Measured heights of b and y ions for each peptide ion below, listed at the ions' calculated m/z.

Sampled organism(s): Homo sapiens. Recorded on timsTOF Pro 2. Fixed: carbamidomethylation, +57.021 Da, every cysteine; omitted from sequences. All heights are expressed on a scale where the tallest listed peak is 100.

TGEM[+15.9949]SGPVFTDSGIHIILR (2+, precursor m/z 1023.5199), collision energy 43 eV
288.203 : 74.2 "y2"
401.287 : 46.8 "y3"
435.154 : 53.2 "b4"
514.371 : 37.1 "y4"
579.208 : 41.9 "b6"
651.430 : 35.5 "y5"
775.329 : 100.0 "b8"
821.536 : 33.9 "y7"
922.398 : 43.6 "b9"
1023.445 : 33.9 "b10"
1023.595 : 16.1 "y9"
1124.642 : 38.7 "y10"
1138.472 : 37.1 "b11"
1467.832 : 35.5 "y13"

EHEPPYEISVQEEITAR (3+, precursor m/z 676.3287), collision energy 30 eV
347.204 : 52.2 "y3"
396.151 : 18.8 "b3"
423.719 : 91.3 "y7²⁺"
441.685 : 68.1 "b7²⁺"
460.288 : 33.3 "y4"
473.254 : 37.7 "y8²⁺"
493.204 : 60.9 "b4"
516.770 : 89.8 "y9²⁺"
541.743 : 75.3 "b9²⁺"
589.330 : 68.1 "y5"
590.257 : 36.2 "b5"
591.277 : 65.2 "b10²⁺"
718.373 : 40.6 "y6"
719.365 : 33.3 "y12²⁺"
816.417 : 30.4 "y14²⁺"
846.432 : 75.3 "y7"
882.363 : 100.0 "b7"
945.500 : 56.5 "y8"
995.447 : 39.1 "b8"
1032.532 : 15.9 "y9"
1082.479 : 60.9 "b9"

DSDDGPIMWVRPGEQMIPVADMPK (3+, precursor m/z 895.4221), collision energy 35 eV
318.093 : 29.1 "b3"
375.206 : 29.1 "y3"
433.120 : 100.0 "b4"
490.142 : 37.2 "b5"
561.270 : 46.5 "y5"
587.194 : 29.1 "b6"
636.788 : 48.8 "b11²⁺"
660.339 : 47.7 "y6"
700.278 : 68.6 "b7"
706.849 : 55.8 "y13²⁺"
757.391 : 24.4 "y7"
784.900 : 69.8 "y14²⁺"
831.319 : 26.7 "b8"
834.434 : 32.6 "y15²⁺"
870.475 : 37.2 "y8"
907.895 : 66.3 "b16²⁺"
927.474 : 65.1 "y16²⁺"
964.438 : 44.2 "b17²⁺"
992.994 : 53.5 "y17²⁺"
1017.398 : 16.3 "b9"
1049.536 : 27.9 "y18²⁺"
1098.062 : 12.8 "y19²⁺"
1126.573 : 34.9 "y20²⁺"
1129.574 : 24.4 "y10"

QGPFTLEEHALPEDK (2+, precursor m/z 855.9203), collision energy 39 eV
262.140 : 100.0 "y2"
391.182 : 79.7 "y3"
430.208 : 13.5 "b4"
488.235 : 86.5 "y4"
601.319 : 33.8 "y5"
644.340 : 59.5 "b6"
672.356 : 58.1 "y6"
773.383 : 51.4 "b7"
809.415 : 62.2 "y7"
902.425 : 13.5 "b8"
938.458 : 56.7 "y8"
1039.484 : 14.9 "b9"
1067.500 : 20.3 "y9"
1110.521 : 75.7 "b10"
1223.605 : 63.5 "b11"

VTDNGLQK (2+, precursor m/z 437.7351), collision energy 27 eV
201.123 : 100.0 "b2"
275.171 : 55.7 "y2"
388.255 : 81.4 "y3"
445.277 : 14.3 "y4"
559.320 : 35.7 "y5"
674.347 : 35.7 "y6"
775.394 : 57.1 "y7"

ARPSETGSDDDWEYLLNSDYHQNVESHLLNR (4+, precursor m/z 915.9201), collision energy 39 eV
228.146 : 39.3 "b2"
350.175 : 32.2 "b7²⁺"
402.246 : 42.8 "y3"
412.230 : 22.3 "b4"
508.718 : 9.8 "b10²⁺"
515.330 : 21.4 "y4"
541.273 : 25.9 "b5"
566.231 : 66.1 "b11²⁺"
605.320 : 46.4 "y10²⁺"
642.321 : 37.5 "b6"
652.389 : 19.6 "y5"
659.271 : 75.0 "b12²⁺"
673.850 : 50.0 "y11²⁺"
699.342 : 34.8 "b7"
723.792 : 75.0 "b13²⁺"
739.421 : 20.5 "y6"
755.381 : 61.6 "y12²⁺"
805.324 : 58.1 "b14²⁺"
812.895 : 45.5 "y13²⁺"
856.411 : 72.3 "y14²⁺"
861.866 : 44.7 "b15²⁺"
868.464 : 10.7 "y7"
913.432 : 100.0 "y15²⁺"
918.408 : 9.8 "b16²⁺"
969.974 : 33.9 "y16²⁺"
975.429 : 52.7 "b17²⁺"
1026.516 : 45.5 "y17²⁺"
1108.048 : 43.8 "y18²⁺"
1131.455 : 36.6 "b11"
1172.569 : 42.0 "y19²⁺"

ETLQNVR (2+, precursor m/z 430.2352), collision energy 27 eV
231.098 : 20.0 "b2"
274.187 : 19.2 "y2"
388.230 : 60.0 "y3"
472.240 : 11.8 "b4"
516.289 : 100.0 "y4"
629.373 : 85.3 "y5"
730.421 : 20.8 "y6"

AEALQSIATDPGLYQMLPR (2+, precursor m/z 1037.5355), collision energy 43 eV
385.256 : 46.5 "y3"
513.267 : 100.0 "b5"
600.299 : 27.9 "b6"
713.383 : 30.2 "b7"
784.420 : 23.3 "b8"
1000.495 : 53.5 "b10"

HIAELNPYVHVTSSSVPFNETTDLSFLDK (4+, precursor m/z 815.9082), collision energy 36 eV
251.150 : 75.4 "b2"
262.140 : 32.3 "y2"
375.224 : 29.2 "y3"
469.740 : 34.6 "b8²⁺"
522.292 : 33.8 "y4"
564.314 : 35.4 "b5"
587.804 : 30.8 "b10²⁺"
609.324 : 39.2 "y5"
637.338 : 43.1 "b11²⁺"
678.357 : 7.7 "b6"
687.862 : 35.4 "b12²⁺"
715.346 : 22.3 "y12²⁺"
722.408 : 45.4 "y6"
731.378 : 57.7 "b13²⁺"
763.872 : 100.0 "y13²⁺"
774.894 : 33.1 "b14²⁺"
775.410 : 28.5 "b7"
818.410 : 35.4 "b15²⁺"
837.435 : 8.5 "y7"
867.944 : 35.4 "b16²⁺"
938.473 : 18.5 "b8"
938.483 : 32.3 "y8"
990.005 : 17.7 "b18²⁺"
1037.542 : 16.1 "b9"
1039.531 : 36.2 "y9"
1112.542 : 16.1 "y20²⁺"
1168.573 : 35.4 "y10"